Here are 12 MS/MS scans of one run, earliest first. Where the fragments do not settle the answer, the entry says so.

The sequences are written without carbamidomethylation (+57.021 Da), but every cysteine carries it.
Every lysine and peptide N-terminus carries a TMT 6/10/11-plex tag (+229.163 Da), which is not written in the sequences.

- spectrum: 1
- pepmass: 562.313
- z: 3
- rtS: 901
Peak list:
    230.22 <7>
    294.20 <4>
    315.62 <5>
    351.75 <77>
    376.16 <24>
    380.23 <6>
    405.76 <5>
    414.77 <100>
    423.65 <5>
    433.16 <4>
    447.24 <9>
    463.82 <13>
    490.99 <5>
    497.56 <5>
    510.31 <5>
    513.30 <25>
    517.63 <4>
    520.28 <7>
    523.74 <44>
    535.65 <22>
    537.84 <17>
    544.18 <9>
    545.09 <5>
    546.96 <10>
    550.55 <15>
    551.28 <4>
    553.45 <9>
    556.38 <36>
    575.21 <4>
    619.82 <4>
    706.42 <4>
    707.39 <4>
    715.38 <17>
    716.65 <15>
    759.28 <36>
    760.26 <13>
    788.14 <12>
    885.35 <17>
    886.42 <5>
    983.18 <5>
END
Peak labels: 376.16 [y1] | 447.24 [y2] | 575.21 [y3] | 983.18 [y7] | 294.20 [b1++] | 351.75 [b2++] | 619.82 [b7++] | 885.35 [y7-H3PO4] | 546.96 [b6-H2O++] | 414.77 [b4-H3PO4++ or y6-H3PO4++] | 463.82 [y6++ or b4++] | 759.28 [y5 or b3] | 556.38 [parent-H2O+++] | 886.42 [y7-H3PO4 13C]
Candidates:
* KDGS[Phospho]PSQAK 65%
* KDGSPS[Phospho]QAK 30%
Species: Mus musculus

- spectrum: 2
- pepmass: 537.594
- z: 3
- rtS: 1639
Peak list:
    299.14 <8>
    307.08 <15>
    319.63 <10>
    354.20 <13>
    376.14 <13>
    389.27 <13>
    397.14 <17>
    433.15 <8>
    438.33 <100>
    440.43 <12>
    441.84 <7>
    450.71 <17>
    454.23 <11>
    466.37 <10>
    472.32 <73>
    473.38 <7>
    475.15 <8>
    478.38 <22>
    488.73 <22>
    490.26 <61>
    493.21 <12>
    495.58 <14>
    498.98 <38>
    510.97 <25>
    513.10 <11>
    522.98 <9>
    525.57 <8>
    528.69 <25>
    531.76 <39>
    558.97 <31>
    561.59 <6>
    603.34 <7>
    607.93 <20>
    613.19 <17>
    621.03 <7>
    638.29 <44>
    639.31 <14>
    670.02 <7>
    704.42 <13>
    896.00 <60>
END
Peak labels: 638.29 [y6] | 319.63 [y6++] | 607.93 [y11++] | 397.14 [b1] | 438.33 [b6-H3PO4++] | 478.38 [b6-H2O++] | 670.02 [b11-H3PO4++] | 466.37 [a2] | 558.97 [y11-H3PO4++ or y10++] | 531.76 [parent-H2O+++] | 639.31 [y6 13C]
Candidates:
* S[Phospho]PGRVS[Phospho]PPTPAR 90%
PTMs: phosphorylation on S1 and phosphorylation on S6; Share of listed intensity explained: 37%; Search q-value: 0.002; Species: Mus musculus; Order not fixed by the main ion series: P2-S6, P7-R12

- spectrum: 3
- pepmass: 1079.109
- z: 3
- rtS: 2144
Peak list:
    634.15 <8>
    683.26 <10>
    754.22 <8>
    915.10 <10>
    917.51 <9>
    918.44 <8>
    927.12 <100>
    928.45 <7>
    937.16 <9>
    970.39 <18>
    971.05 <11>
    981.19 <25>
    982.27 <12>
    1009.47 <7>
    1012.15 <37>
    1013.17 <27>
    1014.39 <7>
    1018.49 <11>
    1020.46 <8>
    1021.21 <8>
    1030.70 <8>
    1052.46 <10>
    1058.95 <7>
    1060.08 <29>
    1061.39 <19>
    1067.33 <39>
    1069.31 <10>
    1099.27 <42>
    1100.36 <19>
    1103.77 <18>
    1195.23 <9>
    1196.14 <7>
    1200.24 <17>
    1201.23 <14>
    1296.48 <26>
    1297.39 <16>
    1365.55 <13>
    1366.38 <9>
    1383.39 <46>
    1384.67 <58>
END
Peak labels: 634.15 [y6] | 915.10 [y8] | 1012.15 [y9] | 1099.27 [y10] | 1200.24 [y11] | 927.12 [y17++] | 970.39 [y18++] | 1021.21 [y19++] | 981.19 [b7] | 1195.23 [b9] | 1296.48 [b10] | 1383.39 [b11] | 937.16 [b16++] | 1018.49 [b17++] | 1009.47 [b17-H2O++] | 1069.31 [b18++ or y20-H2O++] | 982.27 [b7 13C] | 1013.17 [y9 13C] | 1100.36 [y10 13C] | 1196.14 [b9 13C] | 1201.23 [y11 13C] | 1297.39 [b10 13C]
Candidates:
* SGSM[Oxidation]EEDVDTSPGGDYYTSPNS[Phospho]PTSSSR 70%

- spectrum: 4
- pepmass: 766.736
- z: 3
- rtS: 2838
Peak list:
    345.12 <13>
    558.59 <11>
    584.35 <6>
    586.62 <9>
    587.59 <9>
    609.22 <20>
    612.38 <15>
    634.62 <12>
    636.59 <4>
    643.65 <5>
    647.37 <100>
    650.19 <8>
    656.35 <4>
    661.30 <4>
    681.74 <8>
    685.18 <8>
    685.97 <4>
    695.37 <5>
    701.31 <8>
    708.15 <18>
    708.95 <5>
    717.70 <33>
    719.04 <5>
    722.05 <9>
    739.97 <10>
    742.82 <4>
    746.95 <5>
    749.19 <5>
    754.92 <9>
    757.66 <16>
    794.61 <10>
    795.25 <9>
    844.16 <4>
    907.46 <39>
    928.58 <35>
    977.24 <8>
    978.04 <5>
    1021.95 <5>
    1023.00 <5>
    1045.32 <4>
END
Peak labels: 661.30 [y4] | 647.37 [y10++] | 844.16 [y13++] | 345.12 [b1] | 612.38 [b4] | 722.05 [y11-H2O++] | 907.46 [b7-H3PO4] | 584.35 [a4] | 795.25 [y12++ or y13-H3PO4++]
Candidates:
* DPGLPES[Phospho]PPPGQRPSTK 90%
PTMs: phosphorylation on S7; Share of listed intensity explained: 40%; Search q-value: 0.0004; Species: Mus musculus; Order not fixed by the main ion series: P2-L4, P5-S7, P8-R13, P14-K17

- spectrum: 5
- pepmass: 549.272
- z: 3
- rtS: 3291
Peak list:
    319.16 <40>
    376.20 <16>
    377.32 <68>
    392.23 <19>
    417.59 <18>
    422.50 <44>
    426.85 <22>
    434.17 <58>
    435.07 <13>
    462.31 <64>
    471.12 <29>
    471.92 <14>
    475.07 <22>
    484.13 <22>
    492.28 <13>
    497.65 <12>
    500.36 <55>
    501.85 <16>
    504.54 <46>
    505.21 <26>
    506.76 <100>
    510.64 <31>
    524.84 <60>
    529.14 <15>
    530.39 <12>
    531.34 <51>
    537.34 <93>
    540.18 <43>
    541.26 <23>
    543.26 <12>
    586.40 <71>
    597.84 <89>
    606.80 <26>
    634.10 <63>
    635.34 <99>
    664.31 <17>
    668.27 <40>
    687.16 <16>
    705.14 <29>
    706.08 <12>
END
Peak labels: 319.16 [y3] | 434.17 [y4] | 634.10 [y6] | 705.14 [y7] | 506.76 [b8++] | 606.80 [b10++] | 529.14 [y5-H2O] | 471.12 [b7++ or b3-H3PO4] | 664.31 [b11++ or b4-H2O] | 543.26 [parent-H2O+++] | 435.07 [y4 13C] | 706.08 [y7 13C]
Candidates:
* TAS[Phospho]LTSAASIDGSR 55%
* TASLT[Phospho]SAASIDGSR 15%
* T[Phospho]ASLTSAASIDGSR 15%
* TASLTS[Phospho]AASIDGSR 5%
Species: Mus musculus

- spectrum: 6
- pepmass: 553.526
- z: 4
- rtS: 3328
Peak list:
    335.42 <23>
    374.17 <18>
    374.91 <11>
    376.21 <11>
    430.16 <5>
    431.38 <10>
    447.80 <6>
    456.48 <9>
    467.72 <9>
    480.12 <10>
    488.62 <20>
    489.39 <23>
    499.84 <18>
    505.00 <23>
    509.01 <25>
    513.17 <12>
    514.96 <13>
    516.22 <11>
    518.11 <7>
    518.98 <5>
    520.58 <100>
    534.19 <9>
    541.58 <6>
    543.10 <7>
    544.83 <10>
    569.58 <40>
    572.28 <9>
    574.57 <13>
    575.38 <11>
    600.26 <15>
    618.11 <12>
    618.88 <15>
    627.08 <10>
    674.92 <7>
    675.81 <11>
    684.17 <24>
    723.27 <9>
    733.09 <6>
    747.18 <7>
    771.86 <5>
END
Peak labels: 376.21 [y1] | 335.42 [y4++] | 675.81 [y10++] | 733.09 [y11++] | 430.16 [b2] | 600.26 [b4] | 569.58 [y9-H3PO4++] | 627.08 [y10-H3PO4++]
Candidates:
* AELGM[Oxidation]NDSPSQS[Phospho]PPVK 55%
* AELGM[Oxidation]NDS[Phospho]PSQSPPVK 30%
* AELGM[Oxidation]NDSPS[Phospho]QSPPVK 10%

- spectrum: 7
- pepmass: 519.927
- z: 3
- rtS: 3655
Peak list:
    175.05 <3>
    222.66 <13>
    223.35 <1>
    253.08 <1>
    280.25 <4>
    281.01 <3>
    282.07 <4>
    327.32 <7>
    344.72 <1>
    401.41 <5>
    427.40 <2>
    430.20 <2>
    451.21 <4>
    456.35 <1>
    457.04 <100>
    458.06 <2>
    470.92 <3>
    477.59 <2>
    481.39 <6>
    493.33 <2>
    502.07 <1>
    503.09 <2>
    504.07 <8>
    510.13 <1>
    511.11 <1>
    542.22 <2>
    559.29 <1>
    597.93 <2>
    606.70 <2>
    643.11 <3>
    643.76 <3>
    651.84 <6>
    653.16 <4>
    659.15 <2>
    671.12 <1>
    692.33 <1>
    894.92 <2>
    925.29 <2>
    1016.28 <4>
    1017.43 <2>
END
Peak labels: 175.05 [y1] | 222.66 [y3++] | 280.25 [y4++] | 401.41 [y6++] | 451.21 [b6-H3PO4++] | 643.76 [b9-H3PO4++]
Candidates:
* LSCS[Phospho]LEDLRR 65%
* LS[Phospho]CSLEDLRR 30%
Species: Mus musculus

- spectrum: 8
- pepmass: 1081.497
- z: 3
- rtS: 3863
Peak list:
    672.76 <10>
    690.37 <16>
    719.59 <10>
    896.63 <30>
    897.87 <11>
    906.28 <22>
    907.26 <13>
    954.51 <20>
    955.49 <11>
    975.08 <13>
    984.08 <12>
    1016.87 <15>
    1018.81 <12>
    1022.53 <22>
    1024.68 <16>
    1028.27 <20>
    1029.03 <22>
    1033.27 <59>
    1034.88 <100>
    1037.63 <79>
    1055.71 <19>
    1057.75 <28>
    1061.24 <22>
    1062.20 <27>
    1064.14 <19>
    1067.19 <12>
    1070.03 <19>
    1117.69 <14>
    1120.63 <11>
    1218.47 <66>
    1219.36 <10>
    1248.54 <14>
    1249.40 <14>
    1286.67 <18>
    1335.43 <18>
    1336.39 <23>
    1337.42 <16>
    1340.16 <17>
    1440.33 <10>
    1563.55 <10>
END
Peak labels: 690.37 [y7] | 906.28 [y9] | 954.51 [y17++] | 1248.54 [b9] | 1335.43 [b10] | 1055.71 [b17-H3PO4++] | 1340.16 [b22-H2O++] | 907.26 [y9 13C] | 1249.40 [b9 13C]
Candidates:
* TEPEQGTLYSPEQTS[Phospho]LHESEGSLGNSR 30%
* TEPEQGTLYSPEQT[Phospho]SLHESEGSLGNSR 10%
* TEPEQGTLYS[Phospho]PEQTSLHESEGSLGNSR 10%
* TEPEQGTLYSPEQTSLHES[Phospho]EGSLGNSR 5%

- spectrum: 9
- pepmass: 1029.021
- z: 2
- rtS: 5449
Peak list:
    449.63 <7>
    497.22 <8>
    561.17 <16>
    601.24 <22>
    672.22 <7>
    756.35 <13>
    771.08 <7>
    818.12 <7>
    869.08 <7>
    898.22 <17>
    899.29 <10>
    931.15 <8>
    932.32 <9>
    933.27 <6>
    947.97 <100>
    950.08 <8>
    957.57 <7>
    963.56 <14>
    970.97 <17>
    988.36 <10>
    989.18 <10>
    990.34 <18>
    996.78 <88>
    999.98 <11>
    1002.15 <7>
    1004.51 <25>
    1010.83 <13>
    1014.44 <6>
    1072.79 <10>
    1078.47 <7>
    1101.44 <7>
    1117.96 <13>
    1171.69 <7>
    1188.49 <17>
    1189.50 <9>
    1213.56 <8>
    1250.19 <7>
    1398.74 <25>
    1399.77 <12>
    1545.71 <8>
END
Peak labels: 1188.49 [y9] | 1398.74 [y11] | 756.35 [b4] | 869.08 [b5] | 1171.69 [y9-NH3] | 561.17 [b3-H3PO4] | 1078.47 [b7-NH3] | 1213.56 [b9-H3PO4] | 1189.50 [y9 13C] | 1399.77 [y11 13C]
Candidates:
* DM[Oxidation]S[Phospho]PLPESEVTLGK 90%
PTMs: oxidation on M2 and phosphorylation on S3; Share of listed intensity explained: 20%; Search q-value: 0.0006; Species: Mus musculus; Order not fixed by the main ion series: D1-S3, P6-K14

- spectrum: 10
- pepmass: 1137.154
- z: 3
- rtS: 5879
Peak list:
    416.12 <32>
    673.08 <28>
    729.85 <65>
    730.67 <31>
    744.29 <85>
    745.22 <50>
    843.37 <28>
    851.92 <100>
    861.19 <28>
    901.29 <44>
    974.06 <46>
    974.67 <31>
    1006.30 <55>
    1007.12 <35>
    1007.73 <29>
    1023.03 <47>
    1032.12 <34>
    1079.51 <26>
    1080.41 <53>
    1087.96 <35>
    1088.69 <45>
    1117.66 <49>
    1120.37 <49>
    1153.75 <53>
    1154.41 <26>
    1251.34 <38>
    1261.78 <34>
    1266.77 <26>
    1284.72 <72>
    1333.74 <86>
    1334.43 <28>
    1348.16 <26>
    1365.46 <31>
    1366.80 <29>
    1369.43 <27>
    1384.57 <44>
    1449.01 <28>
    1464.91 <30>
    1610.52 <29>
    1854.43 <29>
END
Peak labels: 744.29 [y6] | 1006.30 [y8] | 1365.46 [y11] | 416.12 [b2] | 901.29 [b15++] | 1023.03 [b17++] | 1080.41 [b18++] | 1333.74 [b22++] | 1449.01 [y26-H3PO4++] | 729.85 [b13-H3PO4++] | 851.92 [b15-H3PO4++] | 974.06 [b17-H3PO4++] | 1153.75 [b20-H3PO4++] | 1284.72 [b22-H3PO4++] | 843.37 [y7 or b14++] | 745.22 [y6 13C] | 1007.12 [y8 13C]
Candidates:
* ADEAT[Phospho]AGGSRSEDEDEDDEDYVPYVPLR 30%
* ADEATAGGSRS[Phospho]EDEDEDDEDYVPYVPLR 30%
* ADEATAGGS[Phospho]RSEDEDEDDEDYVPYVPLR 30%
Species: Mus musculus

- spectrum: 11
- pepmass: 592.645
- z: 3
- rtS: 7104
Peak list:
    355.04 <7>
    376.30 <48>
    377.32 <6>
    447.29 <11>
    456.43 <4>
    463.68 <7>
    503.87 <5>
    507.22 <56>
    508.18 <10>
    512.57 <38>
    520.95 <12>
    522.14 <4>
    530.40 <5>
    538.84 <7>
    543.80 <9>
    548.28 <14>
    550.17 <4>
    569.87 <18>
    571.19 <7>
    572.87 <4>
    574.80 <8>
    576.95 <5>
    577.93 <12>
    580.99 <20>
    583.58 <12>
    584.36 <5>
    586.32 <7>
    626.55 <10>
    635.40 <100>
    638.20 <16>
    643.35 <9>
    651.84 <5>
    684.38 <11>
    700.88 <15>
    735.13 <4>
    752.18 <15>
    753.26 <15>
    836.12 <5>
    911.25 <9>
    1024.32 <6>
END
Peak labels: 376.30 [y1] | 507.22 [y2] | 638.20 [y3] | 752.18 [y4] | 548.28 [y8++] | 911.25 [b7] | 456.43 [b7++] | 1024.32 [b8] | 569.87 [b9++] | 635.40 [b10++] | 700.88 [b11++] | 538.84 [y8-H2O++] | 447.29 [b7-H2O++] | 463.68 [b8-H3PO4++] | 520.95 [b9-H3PO4++] | 586.32 [b10-H3PO4++] | 651.84 [b11-H3PO4++] | 512.57 [b8++ or y7++] | 377.32 [y1 13C] | 508.18 [y2 13C]
Candidates:
* SVS[Phospho]VATGLNMMK 55%
* S[Phospho]VSVATGLNMMK 30%
* SVSVAT[Phospho]GLNMMK 10%
Species: Mus musculus

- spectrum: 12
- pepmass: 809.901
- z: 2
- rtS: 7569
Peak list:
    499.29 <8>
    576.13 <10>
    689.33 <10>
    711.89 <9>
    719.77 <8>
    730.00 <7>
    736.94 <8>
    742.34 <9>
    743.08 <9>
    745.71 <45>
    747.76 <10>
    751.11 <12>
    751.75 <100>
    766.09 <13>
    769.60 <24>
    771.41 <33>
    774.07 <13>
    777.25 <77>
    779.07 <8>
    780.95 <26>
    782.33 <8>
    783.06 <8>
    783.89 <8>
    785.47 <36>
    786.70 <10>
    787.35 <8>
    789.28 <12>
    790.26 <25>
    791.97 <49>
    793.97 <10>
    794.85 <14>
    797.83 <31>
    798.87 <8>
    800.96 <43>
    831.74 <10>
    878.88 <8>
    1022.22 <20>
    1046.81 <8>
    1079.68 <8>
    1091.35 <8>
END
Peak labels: 576.13 [y6] | 689.33 [y7] | 1022.22 [y10] | 1091.35 [y11-H3PO4] | 499.29 [b3-H3PO4] | 800.96 [parent-H2O++]
Candidates:
* LSS[Phospho]MAMISGLSGR 65%
* LS[Phospho]SMAMISGLSGR 20%
Species: Mus musculus

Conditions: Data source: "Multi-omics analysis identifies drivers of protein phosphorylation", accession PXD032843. The analysed material came from Mus musculus. Peptides were produced with trypsin as the protease. Note that fragmentation was by CID. Expect fragment mass errors of up to 0.5 m/z.